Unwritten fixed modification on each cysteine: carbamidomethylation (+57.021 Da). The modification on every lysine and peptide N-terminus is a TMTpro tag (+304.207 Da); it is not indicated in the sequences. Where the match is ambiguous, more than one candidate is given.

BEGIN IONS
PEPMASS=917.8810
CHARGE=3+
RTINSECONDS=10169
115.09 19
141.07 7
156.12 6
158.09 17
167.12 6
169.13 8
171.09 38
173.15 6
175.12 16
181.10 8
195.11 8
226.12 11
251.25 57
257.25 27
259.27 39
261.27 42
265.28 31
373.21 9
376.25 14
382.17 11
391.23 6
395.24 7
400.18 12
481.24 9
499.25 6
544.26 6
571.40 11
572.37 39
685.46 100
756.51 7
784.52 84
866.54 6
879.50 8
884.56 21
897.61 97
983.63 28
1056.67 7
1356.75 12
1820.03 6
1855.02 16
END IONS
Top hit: APVIVIPQSSVSTNAVVVDLGLIR
Reliability: 90%
Elemental formula: C118[13C]7H216N30[15N]2O36
Monoisotopic mass: 2750.6231 Da
Precursor error: -0.7 ppm
Cleavages seen: 10 of 23
Measured neutral mass: 2750.621 Da
Residues whose order the peaks leave open: P2-V3, Q8-A15, V17-D19, L20-I23
Peak annotations:
158.09,y1-NH3
175.12,y1
226.12,internal-PQ
376.25,b1
400.18,internal-PQSS
499.25,internal-PQSSV
571.40,y5
572.37,b3
685.46,b4
784.52,b5
866.54,y8-H2O
879.50,y17²⁺
884.56,y8
897.61,b6
983.63,y9
1855.02,y18

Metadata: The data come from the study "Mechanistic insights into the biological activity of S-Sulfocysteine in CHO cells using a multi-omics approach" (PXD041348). Sample source (organism): Cricetulus griseus. The proteins had been digested by trypsin. Spectra from timsTOF Pro.